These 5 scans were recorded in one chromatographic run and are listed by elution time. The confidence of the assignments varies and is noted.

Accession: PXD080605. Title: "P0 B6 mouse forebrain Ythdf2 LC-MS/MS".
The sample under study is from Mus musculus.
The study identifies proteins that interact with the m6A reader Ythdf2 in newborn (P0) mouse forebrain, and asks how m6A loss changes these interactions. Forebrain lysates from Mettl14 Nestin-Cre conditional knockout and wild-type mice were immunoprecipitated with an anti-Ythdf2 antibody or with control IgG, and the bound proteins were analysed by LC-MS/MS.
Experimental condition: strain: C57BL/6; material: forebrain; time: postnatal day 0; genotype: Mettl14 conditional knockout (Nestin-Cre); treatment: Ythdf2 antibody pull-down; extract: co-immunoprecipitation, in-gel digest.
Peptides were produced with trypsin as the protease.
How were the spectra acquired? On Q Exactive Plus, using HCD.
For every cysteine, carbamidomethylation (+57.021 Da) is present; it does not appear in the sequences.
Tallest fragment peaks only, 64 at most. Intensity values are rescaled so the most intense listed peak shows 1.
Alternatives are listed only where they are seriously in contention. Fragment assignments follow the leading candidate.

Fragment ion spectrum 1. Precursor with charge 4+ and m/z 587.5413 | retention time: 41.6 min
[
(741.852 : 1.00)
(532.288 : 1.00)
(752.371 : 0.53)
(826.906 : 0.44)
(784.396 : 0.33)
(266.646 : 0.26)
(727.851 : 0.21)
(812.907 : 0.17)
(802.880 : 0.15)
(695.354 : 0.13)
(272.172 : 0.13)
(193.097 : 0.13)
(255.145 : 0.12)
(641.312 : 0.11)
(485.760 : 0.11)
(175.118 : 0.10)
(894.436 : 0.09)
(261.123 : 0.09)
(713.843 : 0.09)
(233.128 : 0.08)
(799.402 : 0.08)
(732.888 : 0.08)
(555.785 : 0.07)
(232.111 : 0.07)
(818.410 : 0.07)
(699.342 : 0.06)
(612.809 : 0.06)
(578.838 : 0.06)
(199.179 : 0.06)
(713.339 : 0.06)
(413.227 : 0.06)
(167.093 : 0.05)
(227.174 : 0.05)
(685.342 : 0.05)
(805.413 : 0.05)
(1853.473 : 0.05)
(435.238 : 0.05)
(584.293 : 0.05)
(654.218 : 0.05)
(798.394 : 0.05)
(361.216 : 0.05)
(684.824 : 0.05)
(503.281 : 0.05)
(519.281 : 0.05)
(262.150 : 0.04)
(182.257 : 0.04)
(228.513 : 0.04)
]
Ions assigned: none
Suggested sequence: no reliable match

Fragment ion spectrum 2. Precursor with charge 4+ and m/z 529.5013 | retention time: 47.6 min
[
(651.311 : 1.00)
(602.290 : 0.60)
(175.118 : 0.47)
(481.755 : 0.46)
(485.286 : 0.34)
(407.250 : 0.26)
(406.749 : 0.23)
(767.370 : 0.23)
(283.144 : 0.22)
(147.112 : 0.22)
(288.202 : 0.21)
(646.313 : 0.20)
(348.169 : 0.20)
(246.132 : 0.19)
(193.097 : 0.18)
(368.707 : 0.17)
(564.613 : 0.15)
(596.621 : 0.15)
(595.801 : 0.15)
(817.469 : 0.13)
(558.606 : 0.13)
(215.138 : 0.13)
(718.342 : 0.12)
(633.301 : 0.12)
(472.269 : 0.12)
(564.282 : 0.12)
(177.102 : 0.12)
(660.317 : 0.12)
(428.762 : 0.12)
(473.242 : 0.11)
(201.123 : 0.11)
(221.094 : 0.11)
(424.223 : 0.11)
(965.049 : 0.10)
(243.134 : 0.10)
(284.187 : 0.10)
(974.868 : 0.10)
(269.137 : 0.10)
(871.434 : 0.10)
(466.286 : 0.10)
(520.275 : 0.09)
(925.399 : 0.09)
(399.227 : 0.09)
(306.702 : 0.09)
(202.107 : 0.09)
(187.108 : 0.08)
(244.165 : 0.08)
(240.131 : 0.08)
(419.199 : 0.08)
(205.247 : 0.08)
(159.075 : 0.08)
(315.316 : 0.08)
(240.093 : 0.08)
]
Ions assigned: y1 (175.118); a2 (283.144); y5++ (368.707); int. FDR (419.199); y6-H2O++ (424.223); y7-NH3++ (473.242); y7++ (481.755); y9++ (595.801); y14+++ (602.290); y15+++ (651.311); y10++ (660.317); y12++ (767.370); b7 (925.399)
Suggested sequence: YFDRVDENNPEYLRER (fairly confident)

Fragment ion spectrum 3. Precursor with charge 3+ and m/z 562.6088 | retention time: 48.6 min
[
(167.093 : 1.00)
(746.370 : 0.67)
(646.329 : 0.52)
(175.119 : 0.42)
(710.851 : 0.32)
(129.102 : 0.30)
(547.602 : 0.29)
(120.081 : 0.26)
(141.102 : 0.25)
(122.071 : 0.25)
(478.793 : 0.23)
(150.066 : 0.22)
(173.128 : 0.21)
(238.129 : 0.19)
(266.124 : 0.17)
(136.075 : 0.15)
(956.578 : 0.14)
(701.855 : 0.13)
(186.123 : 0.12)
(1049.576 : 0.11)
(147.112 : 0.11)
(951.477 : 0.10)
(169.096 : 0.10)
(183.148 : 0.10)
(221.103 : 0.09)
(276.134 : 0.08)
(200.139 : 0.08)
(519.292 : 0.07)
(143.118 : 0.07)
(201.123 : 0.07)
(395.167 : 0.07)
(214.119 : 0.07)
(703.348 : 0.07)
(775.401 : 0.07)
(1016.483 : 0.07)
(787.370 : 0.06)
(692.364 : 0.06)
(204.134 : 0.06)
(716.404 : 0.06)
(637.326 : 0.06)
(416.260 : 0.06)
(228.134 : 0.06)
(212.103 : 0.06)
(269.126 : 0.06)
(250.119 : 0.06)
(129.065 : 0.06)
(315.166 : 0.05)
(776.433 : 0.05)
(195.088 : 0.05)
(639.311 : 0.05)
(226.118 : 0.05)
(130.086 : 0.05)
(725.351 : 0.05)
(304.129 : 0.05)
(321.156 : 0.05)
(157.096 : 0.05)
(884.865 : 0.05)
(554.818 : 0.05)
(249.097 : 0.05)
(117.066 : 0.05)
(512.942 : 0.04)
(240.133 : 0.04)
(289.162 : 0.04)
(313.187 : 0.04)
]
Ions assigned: none
Suggested sequence: unknown

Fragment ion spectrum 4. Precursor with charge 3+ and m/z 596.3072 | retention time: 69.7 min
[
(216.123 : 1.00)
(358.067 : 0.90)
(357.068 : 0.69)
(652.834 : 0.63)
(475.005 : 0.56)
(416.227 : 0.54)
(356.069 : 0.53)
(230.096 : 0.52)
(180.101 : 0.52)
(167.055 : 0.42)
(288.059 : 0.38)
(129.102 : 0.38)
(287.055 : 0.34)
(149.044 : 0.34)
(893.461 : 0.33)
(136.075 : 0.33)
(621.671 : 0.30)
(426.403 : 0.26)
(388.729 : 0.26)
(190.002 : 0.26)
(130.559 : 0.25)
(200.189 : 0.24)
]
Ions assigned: none
Suggested sequence: none found

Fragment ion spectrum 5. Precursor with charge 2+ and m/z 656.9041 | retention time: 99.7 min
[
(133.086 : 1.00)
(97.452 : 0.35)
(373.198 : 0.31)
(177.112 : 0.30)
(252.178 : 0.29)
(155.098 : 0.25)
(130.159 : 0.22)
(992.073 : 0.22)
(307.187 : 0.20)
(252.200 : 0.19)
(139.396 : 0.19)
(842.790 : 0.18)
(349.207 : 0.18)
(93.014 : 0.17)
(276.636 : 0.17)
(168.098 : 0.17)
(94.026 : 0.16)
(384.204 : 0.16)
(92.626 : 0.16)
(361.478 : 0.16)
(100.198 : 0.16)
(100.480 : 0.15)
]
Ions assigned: none
Suggested sequence: not identified